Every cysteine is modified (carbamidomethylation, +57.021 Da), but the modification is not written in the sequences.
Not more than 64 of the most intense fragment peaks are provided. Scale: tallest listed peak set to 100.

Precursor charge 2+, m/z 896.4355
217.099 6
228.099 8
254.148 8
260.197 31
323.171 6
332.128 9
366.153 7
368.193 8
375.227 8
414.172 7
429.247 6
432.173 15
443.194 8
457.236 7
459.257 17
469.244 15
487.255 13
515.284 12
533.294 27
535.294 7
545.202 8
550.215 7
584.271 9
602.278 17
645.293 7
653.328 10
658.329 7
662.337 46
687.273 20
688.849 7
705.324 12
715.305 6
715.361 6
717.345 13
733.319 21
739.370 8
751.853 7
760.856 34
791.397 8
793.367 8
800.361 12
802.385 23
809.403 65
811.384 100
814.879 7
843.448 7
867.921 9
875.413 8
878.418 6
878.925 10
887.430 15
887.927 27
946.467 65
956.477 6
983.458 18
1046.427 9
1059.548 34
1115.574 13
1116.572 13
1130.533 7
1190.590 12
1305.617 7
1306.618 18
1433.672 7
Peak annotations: 260.197 (y2); 375.227 (y3); 533.294 (y5); 662.337 (y6); 809.403 (y7); 946.467 (y8); 1059.548 (y9); 1190.590 (y10); 1305.617 (y11); 1433.672 (y13); 717.345 (y13++); 760.856 (y14++); 811.384 (y15++); 867.921 (y16++); 487.255 (b6); 602.278 (b7); 733.319 (b8); 983.458 (b10); 1130.533 (b11); 515.284 (y5-H2O); 791.397 (y7-H2O); 751.853 (y14-H2O++); 802.385 (y15-H2O++); 254.148 (b3-H2O); 469.244 (b6-H2O); 584.271 (b7-H2O); 715.305 (b8-H2O); 459.257 (a6); 705.324 (a8); 887.430 (parent-H2O++); 887.927 (parent-NH3++)
Proposed peptide: GITSGADMIHFEGTDIK 0.99
Modified residues: none | Precursor mass error: +3.1 ppm | Bond coverage: 13 of 16 | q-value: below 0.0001 | Measured neutral mass: 1790.856 Da

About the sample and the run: Organism of origin: Adineta vaga. The sample: material: whole animal soluble protein extract. Enzyme: trypsin. MS instrument: timsTOF Pro.